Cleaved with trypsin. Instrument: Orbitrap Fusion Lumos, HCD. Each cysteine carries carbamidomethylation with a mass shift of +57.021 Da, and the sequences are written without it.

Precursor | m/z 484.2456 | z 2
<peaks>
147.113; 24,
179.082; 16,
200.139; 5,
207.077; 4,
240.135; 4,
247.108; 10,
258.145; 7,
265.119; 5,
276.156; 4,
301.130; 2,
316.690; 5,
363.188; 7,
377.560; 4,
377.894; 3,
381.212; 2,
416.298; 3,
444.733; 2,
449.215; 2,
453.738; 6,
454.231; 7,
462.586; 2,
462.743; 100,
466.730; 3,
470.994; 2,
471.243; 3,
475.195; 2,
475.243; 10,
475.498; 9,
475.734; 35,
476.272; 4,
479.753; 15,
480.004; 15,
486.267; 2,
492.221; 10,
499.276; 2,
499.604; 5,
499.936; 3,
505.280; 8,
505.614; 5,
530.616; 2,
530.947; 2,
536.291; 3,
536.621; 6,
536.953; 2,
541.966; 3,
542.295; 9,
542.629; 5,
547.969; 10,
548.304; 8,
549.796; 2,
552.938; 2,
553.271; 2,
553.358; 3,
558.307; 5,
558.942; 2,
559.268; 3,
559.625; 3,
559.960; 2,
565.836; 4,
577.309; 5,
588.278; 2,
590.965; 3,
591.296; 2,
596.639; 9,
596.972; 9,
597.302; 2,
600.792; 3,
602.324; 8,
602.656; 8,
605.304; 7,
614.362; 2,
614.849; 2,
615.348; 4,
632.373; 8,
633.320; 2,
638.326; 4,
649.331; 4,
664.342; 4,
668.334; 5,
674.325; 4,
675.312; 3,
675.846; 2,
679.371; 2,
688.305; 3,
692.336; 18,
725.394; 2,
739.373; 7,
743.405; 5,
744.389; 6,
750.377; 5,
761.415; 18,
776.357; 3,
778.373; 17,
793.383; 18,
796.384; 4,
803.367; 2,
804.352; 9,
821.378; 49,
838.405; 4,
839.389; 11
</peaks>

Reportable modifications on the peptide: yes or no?
Yes, modified as follows: carbamylation on the N-terminus.

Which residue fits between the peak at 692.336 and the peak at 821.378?
gap=129.042; residue=glutamate (E); residue mass=129.043

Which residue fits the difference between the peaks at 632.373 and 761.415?
The peaks are 129.042 apart, matching glutamate (E) with residue mass 129.043.

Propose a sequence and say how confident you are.
(+43.01)-YERISEK (prob. 85%); or something unlisted (prob. 15%)

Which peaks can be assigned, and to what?
y(1) +K (147.113), y(2) +E (276.156), y(3) +S (363.188), y(4) +I (476.272), y(5) +R (632.373), y(5)(2+) (316.690), y(6) +E (761.415), y(6)(2+) (381.212), b(1) +(+43.01)-Y (207.077), b(3) +ER (492.221), b(4) +I (605.304), b(5) +S (692.336), b(6) +E (821.378), y(2)-H2O (258.145), y(5)-H2O (614.362), y(5)-NH3 (615.348), y(6)-H2O (743.405), y(6)-NH3 (744.389), b(3)-NH3 (475.195), b(4)-NH3 (588.278), b(5)-H2O (674.325), b(5)-NH3 (675.312), b(6)-H2O (803.367), b(6)-NH3 (804.352), a(1) (179.082), a(4) (577.309), a(5) (664.342), a(6) (793.383), precursor-H2O(2+) (475.243), precursor-NH3(2+) (475.734), internal ERIS (486.267)